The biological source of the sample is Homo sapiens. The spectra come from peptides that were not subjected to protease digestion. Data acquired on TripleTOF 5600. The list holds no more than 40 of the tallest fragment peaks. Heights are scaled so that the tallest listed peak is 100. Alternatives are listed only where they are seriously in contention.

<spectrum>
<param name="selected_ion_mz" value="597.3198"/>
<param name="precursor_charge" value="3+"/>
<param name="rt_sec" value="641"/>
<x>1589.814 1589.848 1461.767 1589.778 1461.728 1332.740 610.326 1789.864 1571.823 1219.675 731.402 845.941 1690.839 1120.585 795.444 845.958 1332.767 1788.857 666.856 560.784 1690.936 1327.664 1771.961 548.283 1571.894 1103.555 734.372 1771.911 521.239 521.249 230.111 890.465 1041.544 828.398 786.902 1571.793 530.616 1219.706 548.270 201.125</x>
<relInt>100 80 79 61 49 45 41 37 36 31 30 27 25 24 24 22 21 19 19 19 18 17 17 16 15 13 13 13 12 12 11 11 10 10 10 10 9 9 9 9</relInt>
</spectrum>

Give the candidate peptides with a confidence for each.
VTQEIVTERSVSSRQA (confidence 99%)

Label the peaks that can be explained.
548.283 = y5, 734.372 = y7, 890.465 = y8, 1120.585 = y10, 560.784 = y10++, 1219.675 = y11, 610.326 = y11++, 1332.740 = y12, 666.856 = y12++, 1461.767 = y13, 731.402 = y13++, 1589.814 = y14, 795.444 = y14++, 530.616 = y14+++, 1690.839 = y15, 845.941 = y15++, 201.125 = b2, 786.902 = b14++, 1103.555 = y10-NH3, 1571.823 = y14-H2O, 230.111 = internal TQ